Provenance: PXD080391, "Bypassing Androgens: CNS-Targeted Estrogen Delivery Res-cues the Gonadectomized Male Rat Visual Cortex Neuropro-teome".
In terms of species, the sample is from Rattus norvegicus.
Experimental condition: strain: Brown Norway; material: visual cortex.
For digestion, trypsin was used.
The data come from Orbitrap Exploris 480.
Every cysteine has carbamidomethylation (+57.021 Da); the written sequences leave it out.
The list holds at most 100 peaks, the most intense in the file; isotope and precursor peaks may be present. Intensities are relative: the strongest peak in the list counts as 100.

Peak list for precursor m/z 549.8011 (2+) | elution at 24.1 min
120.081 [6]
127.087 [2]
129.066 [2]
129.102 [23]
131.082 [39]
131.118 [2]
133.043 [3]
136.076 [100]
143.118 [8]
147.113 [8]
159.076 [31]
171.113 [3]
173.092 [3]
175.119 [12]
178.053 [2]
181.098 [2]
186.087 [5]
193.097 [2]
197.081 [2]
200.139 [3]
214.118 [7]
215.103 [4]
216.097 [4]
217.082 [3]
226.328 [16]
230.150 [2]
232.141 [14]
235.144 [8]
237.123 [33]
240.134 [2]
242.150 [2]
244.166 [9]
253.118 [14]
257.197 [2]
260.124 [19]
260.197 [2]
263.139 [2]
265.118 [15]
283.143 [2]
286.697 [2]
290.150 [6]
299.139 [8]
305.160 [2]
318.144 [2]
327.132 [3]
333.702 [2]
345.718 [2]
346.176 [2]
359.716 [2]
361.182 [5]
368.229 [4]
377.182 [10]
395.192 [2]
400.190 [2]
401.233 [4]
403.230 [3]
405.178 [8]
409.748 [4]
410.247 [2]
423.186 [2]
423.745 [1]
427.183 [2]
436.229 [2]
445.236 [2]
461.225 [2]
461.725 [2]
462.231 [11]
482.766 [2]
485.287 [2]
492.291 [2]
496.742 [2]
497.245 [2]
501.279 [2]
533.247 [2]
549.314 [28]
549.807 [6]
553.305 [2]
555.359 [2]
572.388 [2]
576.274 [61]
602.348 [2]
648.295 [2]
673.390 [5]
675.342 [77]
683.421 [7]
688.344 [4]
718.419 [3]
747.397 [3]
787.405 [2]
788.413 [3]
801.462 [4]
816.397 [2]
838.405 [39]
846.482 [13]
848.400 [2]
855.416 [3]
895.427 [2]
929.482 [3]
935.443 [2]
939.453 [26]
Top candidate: KKANLQYYA, probability 95%
Mods: none
Formula: C51H79N13O14
Precursor error: +0.6 ppm
Explained intensity: 17%
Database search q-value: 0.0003
Source protein: 26S proteasome regulatory subunit 6A (Psmc3, Q63569)
Position in protein: 431-439
Taxon: Rattus norvegicus
Order taken from the database: A3-L5, Y8-A9
Annotated peaks:
immonium Y	136.076
y2	253.118
b7	846.482
b6	683.421
b2	257.197
b5	555.359
b6-NH3++	333.702
b7++	423.745
Apparently also in the isolation window: SATYVNTEGR, 2+, precursor 549.26. Ions: b2 159.076, y1 175.119, y2 232.141, b3 260.124, y3 361.182, b4 423.186, y4 462.231, y5 576.274, y6 675.342, y7 838.405, y8 939.453